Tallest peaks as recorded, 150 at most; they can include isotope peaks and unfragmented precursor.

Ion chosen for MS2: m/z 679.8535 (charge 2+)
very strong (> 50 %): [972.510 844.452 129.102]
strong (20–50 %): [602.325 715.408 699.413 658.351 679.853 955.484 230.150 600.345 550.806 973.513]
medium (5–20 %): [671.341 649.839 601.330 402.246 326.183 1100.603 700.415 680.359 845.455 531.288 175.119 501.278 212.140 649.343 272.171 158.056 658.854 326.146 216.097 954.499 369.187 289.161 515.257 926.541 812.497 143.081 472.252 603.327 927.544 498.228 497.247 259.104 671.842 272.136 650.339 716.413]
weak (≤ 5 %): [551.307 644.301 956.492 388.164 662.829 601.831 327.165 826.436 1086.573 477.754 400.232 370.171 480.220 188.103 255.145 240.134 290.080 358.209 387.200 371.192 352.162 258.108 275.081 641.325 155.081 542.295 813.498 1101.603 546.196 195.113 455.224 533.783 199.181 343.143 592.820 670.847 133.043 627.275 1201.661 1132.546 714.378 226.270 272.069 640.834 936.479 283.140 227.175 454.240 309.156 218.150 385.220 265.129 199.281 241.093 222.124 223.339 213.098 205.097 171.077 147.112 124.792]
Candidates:
* [Carbamyl]-NTKQEIAEINR - 90%
Calculated monoisotopic mass: 1357.6950 Da
Precursor error: -1.9 ppm
Precursor neutral mass: 1357.692 Da
Interpreted peaks:
175.119,y1 +R
289.161,y2 +N
402.246,y3 +I
531.288,y4 +E
602.325,y5 +A
715.408,y6 +I
358.209,y6++
844.452,y7 +E
972.510,y8 +Q
1100.603,y9 +K
550.806,y9++
1201.661,y10 +T
601.330,y10++
158.056,b1 +[Carbamyl]-N
259.104,b2 +T
387.200,b3 +K
515.257,b4 +Q
644.301,b5 +E
272.136,y2-NH3
385.220,y3-NH3
826.436,y7-H2O
954.499,y8-H2O
955.484,y8-NH3
477.754,y8-H2O++
542.295,y9-NH3++
592.820,y10-NH3++
241.093,b2-H2O
369.187,b3-H2O
370.171,b3-NH3
497.247,b4-H2O
498.228,b4-NH3
627.275,b5-NH3
670.847,precursor-H2O++
671.341,precursor-NH3++
679.853,precursor++
212.140,int(TK-H2O)
230.150,int(TK)
258.108,int(QE)
371.192,int(QEI)
551.307,y9++ iso1
601.831,y10++ iso1
603.327,y5 iso1
671.842,precursor-NH3++ iso1
680.359,precursor++ iso1
716.413,y6 iso1
845.455,y7 iso1
956.492,y8-NH3 iso1
973.513,y8 iso1
1101.603,y9 iso1

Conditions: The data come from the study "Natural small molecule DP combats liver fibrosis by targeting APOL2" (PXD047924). Sample origin: Homo sapiens. Peptides were generated by digestion with trypsin. Recorded with HCD fragmentation (instrument: Q Exactive).